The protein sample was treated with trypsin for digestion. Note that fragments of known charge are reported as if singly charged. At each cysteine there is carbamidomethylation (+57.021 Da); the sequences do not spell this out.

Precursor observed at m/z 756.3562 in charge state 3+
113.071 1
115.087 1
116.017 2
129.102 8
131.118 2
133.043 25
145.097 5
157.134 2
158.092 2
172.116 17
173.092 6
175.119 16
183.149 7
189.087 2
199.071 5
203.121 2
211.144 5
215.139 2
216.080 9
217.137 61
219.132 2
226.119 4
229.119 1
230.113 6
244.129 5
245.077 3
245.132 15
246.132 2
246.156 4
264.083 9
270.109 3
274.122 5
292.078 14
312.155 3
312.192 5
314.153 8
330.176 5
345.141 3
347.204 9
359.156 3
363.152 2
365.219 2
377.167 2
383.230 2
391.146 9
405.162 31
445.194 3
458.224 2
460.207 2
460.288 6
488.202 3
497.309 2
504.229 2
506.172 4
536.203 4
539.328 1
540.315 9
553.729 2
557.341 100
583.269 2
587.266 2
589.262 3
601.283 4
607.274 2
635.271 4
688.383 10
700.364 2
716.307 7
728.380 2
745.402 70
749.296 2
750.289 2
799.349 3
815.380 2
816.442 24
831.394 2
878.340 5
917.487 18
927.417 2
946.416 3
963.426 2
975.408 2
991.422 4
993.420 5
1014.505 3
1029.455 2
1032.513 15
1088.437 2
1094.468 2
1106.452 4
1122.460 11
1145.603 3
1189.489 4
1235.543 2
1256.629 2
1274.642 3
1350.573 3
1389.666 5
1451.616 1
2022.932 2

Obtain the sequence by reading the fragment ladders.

For the precursor at m/z 756.3562 in charge state 3+, the neutral mass is 2266.047 Da.

Here is the y series, read from the C-terminus and starting from water plus a proton (19.018):
y1 175.119: +156.101 = R
y2 246.156: +71.037 = A
y3 347.204: +101.048 = T
y4 460.288: +113.084 = L/I
y5 557.341: +97.053 = P
y6 688.383: +131.042 = M
y7 745.402: +57.019 = G
y8 816.442: +71.040 = A
y9 917.487: +101.045 = T
y10 1032.513: +115.026 = D
y11 1145.603: +113.090 = L/I
y12 1274.642: +129.039 = E
y13 1389.666: +115.024 = D
y 2022.932: +633.266 = a stretch that the mass alone does not identify
Step from the final y ion to the whole peptide (MH+): 244.12 = a gap that may be F + P, or L/I + M (this step gives no order)

b-ion series, N-terminus onward, starting at 1.007 (a proton):
b2 245.132: +244.125 = a gap that may be F + P, or L/I + M (this step gives no order)
b3 405.162: +160.030 = C(+57.02)
b4 536.203: +131.041 = M
b5 635.271: +99.068 = V
b 993.420: +358.149 = a stretch that the mass alone does not identify
b 1122.460: +129.040 = E
b 1235.543: +113.083 = L/I
b 1350.573: +115.030 = D
b 1451.616: +101.043 = T

Joining the ladders at b 635.271 and y 1389.666: 243.12 = a gap that may be D + K, or R + S (this step gives no order)

That gives {244.125}CMV{243.12}DELDTAGMPLTAR; these steps do not settle the rest. L stands for leucine or isoleucine, which have the same mass.

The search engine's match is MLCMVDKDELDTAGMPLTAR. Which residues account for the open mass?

The gap of 244.125 is ML, calculated 244.125.
The gap of 243.12 is DK, calculated 243.122.
Total: 2266.047 Da calculated, 2266.047 Da from the precursor.

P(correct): 99%
Fragment matches: 133.043 (imm(C(cam))) | 145.097 (internal TA-CO) | 158.092 (y1-NH3) | 173.092 (internal TA) | 175.119 (y1) | 183.149 (internal PL-CO) | 211.144 (internal PL) | 215.139 (internal LT) | 217.137 (a2) | 229.119 (internal LD) | 230.113 (internal TAG) | 244.129 (internal DK) | 245.077 (internal DE) | 245.132 (b2) | 246.156 (y2) | 264.083 (internal CM-CO) | 274.122 (internal LC) | 292.078 (internal CM) | 312.192 (internal PLT) | 330.176 (y3-NH3) | 345.141 (internal DTAG) | 347.204 (y3) | 359.156 (internal DKD) | 377.167 (a3) | 383.230 (internal PLTA) | 391.146 (internal CMV) | 405.162 (b3) | 458.224 (internal VDKD) | 460.288 (y4) | 488.202 (internal DKDE) | 504.229 (internal LCMV) | 506.172 (internal CMVD) | 536.203 (b4) | 539.328 (y5-H2O) | 540.315 (y5-NH3) | 557.341 (y5) | 607.274 (a5) | 635.271 (b5) | 688.383 (y6) | 728.380 (y7-NH3) | 745.402 (y7) | 816.442 (y8) | 917.487 (y9) | 975.408 (b8-H2O) | 993.420 (b8) | 1014.505 (y10-H2O) | 1032.513 (y10) | 1094.468 (a9) | 1122.460 (b9) | 1145.603 (y11) | 1235.543 (b10) | 1256.629 (y12-H2O) | 1274.642 (y12) | 1350.573 (b11) | 1389.666 (y13) | 1451.616 (b12) | 2022.932 (y18)